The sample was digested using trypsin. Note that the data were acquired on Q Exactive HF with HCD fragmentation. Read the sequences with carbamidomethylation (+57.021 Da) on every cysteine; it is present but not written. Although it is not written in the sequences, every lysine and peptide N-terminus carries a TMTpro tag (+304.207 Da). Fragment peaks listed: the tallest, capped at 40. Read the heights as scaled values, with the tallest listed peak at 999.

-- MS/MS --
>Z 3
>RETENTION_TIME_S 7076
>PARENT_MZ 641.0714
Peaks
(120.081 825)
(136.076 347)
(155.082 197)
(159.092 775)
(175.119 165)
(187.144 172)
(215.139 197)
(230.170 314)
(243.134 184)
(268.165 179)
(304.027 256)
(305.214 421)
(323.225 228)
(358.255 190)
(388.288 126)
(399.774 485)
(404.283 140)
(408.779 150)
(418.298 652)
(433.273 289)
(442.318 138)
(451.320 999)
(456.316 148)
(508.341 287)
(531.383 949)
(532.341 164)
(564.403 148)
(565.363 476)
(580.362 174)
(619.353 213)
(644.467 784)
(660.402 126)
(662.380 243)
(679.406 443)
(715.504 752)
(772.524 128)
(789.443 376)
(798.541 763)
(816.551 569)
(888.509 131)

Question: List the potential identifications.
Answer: LLLATIEAINGGK 0.99

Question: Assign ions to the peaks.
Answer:
m/z 187.144: TI-CO internal
m/z 215.139: TI internal
m/z 243.134: IE internal
m/z 305.214: intact tag
m/z 418.298: b1+
m/z 451.320: y1+
m/z 508.341: y2+
m/z 531.383: b2+
m/z 565.363: y3+
m/z 644.467: b3+
m/z 662.380: y4-NH3+
m/z 679.406: y4+
m/z 715.504: b4+
m/z 798.541: b5-H2O+
m/z 816.551: b5+

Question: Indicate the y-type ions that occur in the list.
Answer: y1, y2, y3 and y4.